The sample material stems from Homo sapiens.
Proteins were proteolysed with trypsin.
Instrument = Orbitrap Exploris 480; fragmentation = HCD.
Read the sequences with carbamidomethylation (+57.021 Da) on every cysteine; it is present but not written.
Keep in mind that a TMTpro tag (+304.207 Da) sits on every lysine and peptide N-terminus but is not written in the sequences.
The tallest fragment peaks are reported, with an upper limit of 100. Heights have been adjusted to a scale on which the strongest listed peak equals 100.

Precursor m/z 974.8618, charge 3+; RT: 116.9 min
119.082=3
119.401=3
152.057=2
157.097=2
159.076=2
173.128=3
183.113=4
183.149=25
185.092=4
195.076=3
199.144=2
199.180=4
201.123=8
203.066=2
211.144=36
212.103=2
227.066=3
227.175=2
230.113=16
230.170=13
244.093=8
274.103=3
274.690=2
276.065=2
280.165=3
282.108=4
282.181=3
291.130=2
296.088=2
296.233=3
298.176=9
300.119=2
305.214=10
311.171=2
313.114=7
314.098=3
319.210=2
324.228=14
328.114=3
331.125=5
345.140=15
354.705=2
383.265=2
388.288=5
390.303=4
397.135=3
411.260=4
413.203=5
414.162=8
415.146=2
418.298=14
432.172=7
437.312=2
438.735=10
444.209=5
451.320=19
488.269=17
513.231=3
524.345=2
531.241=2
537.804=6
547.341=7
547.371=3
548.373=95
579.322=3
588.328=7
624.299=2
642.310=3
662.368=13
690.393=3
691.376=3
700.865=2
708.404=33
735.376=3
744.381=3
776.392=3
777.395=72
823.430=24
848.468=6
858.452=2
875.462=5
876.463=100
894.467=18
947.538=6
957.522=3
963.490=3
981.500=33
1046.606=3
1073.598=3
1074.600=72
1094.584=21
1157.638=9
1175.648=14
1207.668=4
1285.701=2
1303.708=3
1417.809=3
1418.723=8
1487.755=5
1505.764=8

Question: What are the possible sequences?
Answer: IEDDVVVTQDSPLILSADCPK
Probability: 0.99
Next best: none found

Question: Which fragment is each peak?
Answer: int(SP-CO) at 157.097 | int(SA) at 159.076 | int(VT-CO) at 173.128 | int(VT-H2O) at 183.113 | int(PL-CO) at 183.149 | int(SP) at 185.092 | int(VV) at 199.144 | int(LI-CO) at 199.180 | int(VT) at 201.123 | int(DS) at 203.066 | int(PL) at 211.144 | int(TQ-H2O) at 212.103 | int(LI) at 227.175 | int(TQ) at 230.113 | int(QD) at 244.093 | int(SAD) at 274.103 | y2 2+ at 274.690 | int(DC) at 276.065 | int(SPL-H2O) at 280.165 | int(DSP-H2O) at 282.108 | int(SPL) at 298.176 | int(DSP) at 300.119 | tag ion at 305.214 | int(QDS-H2O) at 313.114 | int(PLI) at 324.228 | int(QDS) at 331.125 | int(TQD) at 345.140 | y3 2+ at 354.705 | a1 at 390.303 | int(SPLI) at 411.260 | int(DSPL) at 413.203 | b1 at 418.298 | int(TQDS) at 432.172 | int(PLIL) at 437.312 | y5-H2O 2+ at 438.735 | int(VTQD) at 444.209 | y1 at 451.320 | int(PLILS) at 524.345 | b2 at 547.341 | y2 at 548.373 | b3 at 662.368 | y3-H2O at 690.393 | y3-NH3 at 691.376 | y3 at 708.404 | b4 at 777.395 | y4 at 823.430 | a5 at 848.468 | b5-H2O at 858.452 | b5 at 876.463 | y5 at 894.467 | b6-H2O at 957.522 | y6-H2O at 963.490 | y6 at 981.500 | a7 at 1046.606 | y17 2+ at 1073.598 | b7 at 1074.600 | y7 at 1094.584 | b8-H2O at 1157.638 | b8 at 1175.648 | y8 at 1207.668 | b9-H2O at 1285.701 | b9 at 1303.708 | y10 at 1417.809 | b10 at 1418.723 | b11-H2O at 1487.755 | b11 at 1505.764

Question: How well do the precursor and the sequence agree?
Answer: Error in ppm: +2.8 (calculated m/z 974.8590).